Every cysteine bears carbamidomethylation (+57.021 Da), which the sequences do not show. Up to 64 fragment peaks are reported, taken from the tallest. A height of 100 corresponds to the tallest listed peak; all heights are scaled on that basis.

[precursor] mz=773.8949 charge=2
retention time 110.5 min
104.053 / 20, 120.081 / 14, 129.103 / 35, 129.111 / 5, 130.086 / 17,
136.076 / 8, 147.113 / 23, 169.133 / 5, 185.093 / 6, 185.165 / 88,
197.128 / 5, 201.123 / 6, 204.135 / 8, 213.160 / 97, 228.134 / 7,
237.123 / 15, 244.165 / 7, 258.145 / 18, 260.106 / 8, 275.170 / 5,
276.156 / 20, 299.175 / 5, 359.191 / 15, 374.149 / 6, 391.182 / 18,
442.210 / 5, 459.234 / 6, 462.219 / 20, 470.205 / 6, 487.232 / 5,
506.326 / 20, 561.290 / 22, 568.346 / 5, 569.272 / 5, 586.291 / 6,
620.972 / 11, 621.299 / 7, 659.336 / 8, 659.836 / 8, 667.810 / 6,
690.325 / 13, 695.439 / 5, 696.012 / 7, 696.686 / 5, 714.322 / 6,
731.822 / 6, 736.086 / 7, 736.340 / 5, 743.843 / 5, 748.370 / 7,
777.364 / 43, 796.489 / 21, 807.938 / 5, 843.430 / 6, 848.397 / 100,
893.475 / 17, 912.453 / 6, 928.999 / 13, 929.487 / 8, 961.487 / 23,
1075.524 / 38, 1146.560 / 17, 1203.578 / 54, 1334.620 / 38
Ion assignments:
147.113	y1
276.156	y2
391.182	y3
462.219	y4
561.290	y5
690.325	y6
777.364	y7
848.397	y8
961.487	y9
1075.524	y10
1146.560	y11
1203.578	y12
1334.620	y13
667.810	y13++
213.160	b2
586.291	b6
129.103	y1-H2O
130.086	y1-NH3
258.145	y2-H2O
374.149	y3-NH3
569.272	b6-NH3
185.165	a2
228.134	int(NI)
260.106	int(MGA)
104.053	imm. M
Sequence: VLMGANIASEVADEK - 99%
Modifications: none | Molecular formula: C65H111N17O24S | Calculated mass: 1545.7709 Da | Mass error: +2.8 ppm | Bond coverage: 13 of 14 | Neutral mass: 1545.775 Da | Residues whose order the peaks leave open: V1-L2

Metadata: In terms of species, the sample is from Homo sapiens. Sample conditions: method: Q Exactive, LC-MS/MS. Tandem mass spectra were obtained by HCD.